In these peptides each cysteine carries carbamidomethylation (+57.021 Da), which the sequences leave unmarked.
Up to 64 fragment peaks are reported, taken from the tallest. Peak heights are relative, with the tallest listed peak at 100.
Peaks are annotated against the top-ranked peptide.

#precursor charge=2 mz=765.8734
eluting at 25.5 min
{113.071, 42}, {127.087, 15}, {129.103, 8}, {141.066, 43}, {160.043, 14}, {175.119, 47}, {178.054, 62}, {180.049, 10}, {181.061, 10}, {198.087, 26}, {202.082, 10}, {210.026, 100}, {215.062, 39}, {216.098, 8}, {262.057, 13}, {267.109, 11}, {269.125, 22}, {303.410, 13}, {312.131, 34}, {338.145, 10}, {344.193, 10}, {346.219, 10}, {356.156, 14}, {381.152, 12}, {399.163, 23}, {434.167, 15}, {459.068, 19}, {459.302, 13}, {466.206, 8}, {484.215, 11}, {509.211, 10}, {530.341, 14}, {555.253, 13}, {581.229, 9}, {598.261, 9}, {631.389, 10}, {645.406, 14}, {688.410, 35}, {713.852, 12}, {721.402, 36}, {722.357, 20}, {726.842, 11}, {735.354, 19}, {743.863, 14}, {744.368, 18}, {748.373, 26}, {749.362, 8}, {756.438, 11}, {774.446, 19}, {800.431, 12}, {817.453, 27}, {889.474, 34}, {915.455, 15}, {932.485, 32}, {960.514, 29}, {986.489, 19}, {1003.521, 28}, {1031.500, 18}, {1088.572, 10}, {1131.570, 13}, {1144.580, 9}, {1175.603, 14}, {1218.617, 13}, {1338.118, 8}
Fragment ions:
y1 +R 175.119
y6 645.406
y7 +E 774.446
y8 +D 889.474
y9 +A 960.514
y10 +Q 1088.572
y11 +S 1175.603
y14^2 +PGN 722.357
b4 356.156
y7-H2O 756.438
y14-NH3^2 713.852
b4-H2O 338.145
Hits:
* SPGNSQADEGTALKR | 90%
Precursor error: -7.3 ppm | Explained intensity: 19% | Bonds covered: 8 of 14 | Protein match: Serine protease (NITINOP_1488, A0A0S4KRT8) | Observed mass: 1529.732 Da | Cleavage: one end was not made by the enzyme | Stretches of unproven order: P2-N4, G10-K14

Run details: The sample was prepared from Candidatus Nitrospira inopinata. Cleaved with trypsin. Acquisition: HCD on Q Exactive HF.